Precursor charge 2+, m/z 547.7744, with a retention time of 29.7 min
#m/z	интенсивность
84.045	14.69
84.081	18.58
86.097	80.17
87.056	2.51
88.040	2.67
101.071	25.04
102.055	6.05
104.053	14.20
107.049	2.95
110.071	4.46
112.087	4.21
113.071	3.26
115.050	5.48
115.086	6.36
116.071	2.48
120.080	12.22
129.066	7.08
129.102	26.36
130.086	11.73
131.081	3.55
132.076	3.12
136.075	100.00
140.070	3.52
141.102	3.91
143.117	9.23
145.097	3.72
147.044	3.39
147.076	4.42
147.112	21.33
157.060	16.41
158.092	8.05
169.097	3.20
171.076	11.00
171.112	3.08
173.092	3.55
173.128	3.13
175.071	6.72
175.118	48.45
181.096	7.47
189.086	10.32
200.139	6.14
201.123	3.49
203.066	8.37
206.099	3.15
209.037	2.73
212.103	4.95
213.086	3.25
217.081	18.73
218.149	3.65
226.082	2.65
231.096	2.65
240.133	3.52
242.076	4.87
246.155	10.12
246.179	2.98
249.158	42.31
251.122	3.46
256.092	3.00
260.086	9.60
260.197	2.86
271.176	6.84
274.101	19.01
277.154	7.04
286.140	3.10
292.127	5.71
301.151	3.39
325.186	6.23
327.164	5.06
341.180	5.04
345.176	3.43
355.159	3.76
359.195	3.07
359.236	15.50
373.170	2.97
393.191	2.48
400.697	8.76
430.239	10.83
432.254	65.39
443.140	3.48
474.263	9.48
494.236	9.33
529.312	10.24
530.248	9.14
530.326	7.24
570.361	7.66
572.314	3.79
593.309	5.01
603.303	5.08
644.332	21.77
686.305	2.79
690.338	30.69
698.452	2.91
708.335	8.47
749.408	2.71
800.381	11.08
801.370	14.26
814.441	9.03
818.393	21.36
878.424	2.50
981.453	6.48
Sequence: LYQSEDLAR (firm, 99%)
Molecular formula: C47H75N13O17; Calculated monoisotopic mass: 1093.5404 Da; Explained intensity: 45%; Bonds covered: 8 of 8; Protein: histidine kinase (NITMOv2_2702, A0A0K2GDT8); Taxon: Nitrospira moscoviensis; Observed mass: 1093.534 Da
Assigned peaks: 84.045 is E-18 immonium, 86.097 is L/I immonium, 88.040 is D immonium, 101.071 is Q immonium, 102.055 is E immonium, 112.087 is R-17 immonium, 136.075 is Y immonium, 158.092 is y1-17, 175.118 is y1, 246.155 is y2, 249.158 is a2, 277.154 is b2, 359.236 is y3, 400.697 is y7-18^2, 474.263 is y4, 603.303 is y5, 690.338 is y6, 800.381 is y7-18, 801.370 is y7-17, 818.393 is y7, 981.453 is y8

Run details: The sample material stems from Nitrospira moscoviensis. Sample conditions: run type: fraction series; strain: M-1; genome: NZ_CP011801.1; material: cells; medium: NOB mineral salts medium with nitrite; setting: membrane bioreactor, steady state; extract: soluble protein fraction, high pH reversed-phase fractionated; fraction: high pH fraction 2. The protease here was trypsin. Instrument of acquisition: Q Exactive.